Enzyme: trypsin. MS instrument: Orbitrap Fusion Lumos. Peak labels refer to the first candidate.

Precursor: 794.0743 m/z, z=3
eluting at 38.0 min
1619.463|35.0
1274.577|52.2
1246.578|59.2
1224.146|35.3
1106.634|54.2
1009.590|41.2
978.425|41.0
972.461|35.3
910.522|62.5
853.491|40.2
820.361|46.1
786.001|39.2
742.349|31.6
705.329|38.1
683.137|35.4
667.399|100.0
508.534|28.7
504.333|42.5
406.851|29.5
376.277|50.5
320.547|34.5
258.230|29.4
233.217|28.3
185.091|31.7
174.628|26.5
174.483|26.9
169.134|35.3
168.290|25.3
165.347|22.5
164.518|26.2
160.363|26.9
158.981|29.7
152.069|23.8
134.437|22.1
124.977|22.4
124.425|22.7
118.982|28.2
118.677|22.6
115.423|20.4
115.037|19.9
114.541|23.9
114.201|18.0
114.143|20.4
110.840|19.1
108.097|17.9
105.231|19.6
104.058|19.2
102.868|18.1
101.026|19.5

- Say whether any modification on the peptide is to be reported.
  Affirmative: a TMT 6/10/11-plex tag on K20.

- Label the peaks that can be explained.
  376.277 -> y1; 504.333 -> y2; 667.399 -> y3; 853.491 -> y5; 910.522 -> y6; 1009.590 -> y7; 1106.634 -> y8; 705.329 -> b6; 820.361 -> b7; 978.425 -> b9; 1274.577 -> b12; 1246.578 -> a12

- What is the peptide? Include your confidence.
  ESGRFQDTGPQAPVGSVYQK(tmt) - high

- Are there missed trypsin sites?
  1 missed: after R4.

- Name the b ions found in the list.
  b6, b7, b9 and b12.

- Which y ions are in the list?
  y1, y2, y3, y5, y6, y7 and y8.